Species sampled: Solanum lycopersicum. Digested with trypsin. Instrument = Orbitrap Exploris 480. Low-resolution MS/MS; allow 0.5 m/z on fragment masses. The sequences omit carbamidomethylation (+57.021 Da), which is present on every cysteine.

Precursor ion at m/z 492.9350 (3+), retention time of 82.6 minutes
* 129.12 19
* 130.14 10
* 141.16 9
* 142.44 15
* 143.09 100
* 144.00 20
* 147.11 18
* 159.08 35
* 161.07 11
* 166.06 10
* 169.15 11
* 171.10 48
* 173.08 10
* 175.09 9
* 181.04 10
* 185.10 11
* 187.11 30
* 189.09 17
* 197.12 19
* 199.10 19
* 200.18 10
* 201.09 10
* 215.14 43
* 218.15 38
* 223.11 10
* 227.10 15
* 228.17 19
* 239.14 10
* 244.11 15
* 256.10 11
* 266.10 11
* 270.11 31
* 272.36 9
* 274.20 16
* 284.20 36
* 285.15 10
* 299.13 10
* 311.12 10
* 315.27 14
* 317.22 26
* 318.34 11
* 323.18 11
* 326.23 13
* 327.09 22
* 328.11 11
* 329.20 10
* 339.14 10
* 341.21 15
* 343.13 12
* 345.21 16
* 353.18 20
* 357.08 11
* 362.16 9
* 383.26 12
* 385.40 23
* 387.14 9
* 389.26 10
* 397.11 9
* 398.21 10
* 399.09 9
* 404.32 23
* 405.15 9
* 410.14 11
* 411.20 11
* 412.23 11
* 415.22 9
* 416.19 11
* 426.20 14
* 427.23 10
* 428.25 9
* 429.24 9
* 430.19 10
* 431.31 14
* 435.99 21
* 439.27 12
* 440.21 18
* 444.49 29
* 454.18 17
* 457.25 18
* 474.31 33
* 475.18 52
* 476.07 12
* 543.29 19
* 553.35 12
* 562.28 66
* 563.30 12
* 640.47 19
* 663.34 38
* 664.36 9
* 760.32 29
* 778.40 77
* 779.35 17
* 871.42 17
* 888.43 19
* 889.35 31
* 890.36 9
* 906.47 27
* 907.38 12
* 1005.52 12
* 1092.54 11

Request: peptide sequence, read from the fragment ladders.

Taking the precursor at m/z 492.9350 with its charge of 3+, we get a neutral mass of 1475.783 Da.

Starting from water plus a proton (19.018), the y series reads from the C-terminus:
y1 147.11: +128.09 = K/Q
y2 218.15: +71.04 = A
y3 317.22: +99.07 = V
y4 404.32: +87.10 = S
y6 562.28: +157.96 = possibly A + S, or G + T (order not shown)
y7 663.34: +101.06 = T
y8 778.40: +115.06 = D
y9 906.47: +128.07 = K/Q
y10 1005.52: +99.05 = V
y11 1092.54: +87.02 = S
How far from the last y ion to MH+? 384.25 = unidentified residues

b ions: N-terminus first, starting mass one proton (1.007):
b2 171.10: +170.09 = possibly A + V, or G + L/I (order not shown)
b3 284.20: +113.10 = L/I

Across the two ladders, b 284.20 to the complement of y 1092.54: 101.06 = T

Putting the steps together: [gap 170.09]LTSV(K/Q)DT[gap 157.96]SVA(K/Q). This is not a full sequence. I and L are not distinguished.

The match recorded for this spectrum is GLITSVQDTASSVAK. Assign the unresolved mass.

GL weighs 170.106, for the gap of 170.09.
AS weighs 158.069, for the gap of 157.96.
Total: 1475.783 Da calculated, 1475.783 Da from the precursor.

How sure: very likely
Interpreted peaks:
m/z 129.12: y(1)-H2O
m/z 143.09: a(2)
m/z 147.11: y(1)
m/z 159.08: y(3)++
m/z 171.10: b(2)
m/z 218.15: y(2)
m/z 284.20: b(3)
m/z 317.22: y(3)
m/z 404.32: y(4)
m/z 553.35: b(6)-H2O
m/z 562.28: y(6)
m/z 563.30: y(6) 13C
m/z 663.34: y(7)
m/z 664.36: y(7) 13C
m/z 778.40: y(8)
m/z 779.35: y(8) 13C
m/z 906.47: y(9)
m/z 907.38: y(9) 13C
m/z 1005.52: y(10)
m/z 1092.54: y(11)